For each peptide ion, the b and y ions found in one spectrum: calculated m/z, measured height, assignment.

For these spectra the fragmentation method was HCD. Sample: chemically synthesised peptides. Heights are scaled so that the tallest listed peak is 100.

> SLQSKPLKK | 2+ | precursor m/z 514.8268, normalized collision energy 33
    147.113|100 = y_1
    201.123|59 = b_2
    275.208|30 = y_2
    329.182|20 = b_3
    414.769|23 = y_7^2+
    471.311|18 = y_8^2+
    485.345|93 = y_4
    613.440|30 = y_5
    700.472|93 = y_6
    828.530|100 = y_7
    882.541|11 = b_8

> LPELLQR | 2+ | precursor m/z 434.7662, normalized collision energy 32
    175.119|11 = y_1
    211.144|7 = b_2
    303.178|10 = y_2
    340.187|15 = b_3
    378.224|100 = y_6^2+
    416.262|25 = y_3
    453.271|3 = b_4
    529.346|72 = y_4
    658.388|90 = y_5
    755.441|54 = y_6

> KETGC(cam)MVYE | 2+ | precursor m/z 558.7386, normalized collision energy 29
    148.060|49 = y_1
    258.145|4 = b_2
    288.626|2 = b_5^2+
    311.124|100 = y_2
    354.146|3 = b_6^2+
    359.193|3 = b_3
    403.680|4 = b_7^2+
    410.192|2 = y_3
    576.245|18 = b_5
    707.285|38 = b_6
    806.354|95 = b_7
    969.417|21 = b_8

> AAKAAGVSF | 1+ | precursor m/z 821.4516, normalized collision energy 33
    143.081|7 = b_2
    166.086|2 = y_1
    253.118|16 = y_2
    271.176|59 = b_3
    342.214|96 = b_4
    352.187|3 = y_3
    409.208|2 = y_4
    413.251|65 = b_5
    470.272|35 = b_6
    480.245|3 = y_5
    569.341|100 = b_7
    656.373|25 = b_8
    679.377|19 = y_7
    750.414|3 = y_8